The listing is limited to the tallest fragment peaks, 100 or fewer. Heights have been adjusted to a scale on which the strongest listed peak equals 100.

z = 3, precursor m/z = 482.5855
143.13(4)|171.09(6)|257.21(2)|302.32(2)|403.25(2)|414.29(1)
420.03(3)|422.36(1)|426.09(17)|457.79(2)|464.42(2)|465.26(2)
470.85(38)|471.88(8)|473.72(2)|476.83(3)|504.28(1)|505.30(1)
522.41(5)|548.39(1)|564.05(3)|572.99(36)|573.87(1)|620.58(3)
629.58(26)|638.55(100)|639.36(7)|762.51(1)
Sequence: GLMTTVHASTATQK, 0.90
Modifications: none
Error: +0.2 ppm
Share of listed intensity explained: 72%
Observed mass: 1444.735 Da
Order not fixed by the main ion series: G1-L2, T5-K14
Peak labels:
143.13: a2
171.09: b2
257.21: y2-H2O
426.09: y12+++
476.83: p-H2O+++
522.41: y10++
564.05: y11-H2O++
572.99: y11++
629.58: y12-H2O++
638.55: y12++

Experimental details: The study covers Bathymodiolus thermophilus and Bathymodiolus azoricus. Experimental condition: material: gill tissue. The sample was digested using trypsin. Low-resolution MS/MS; allow 0.5 m/z on fragment masses.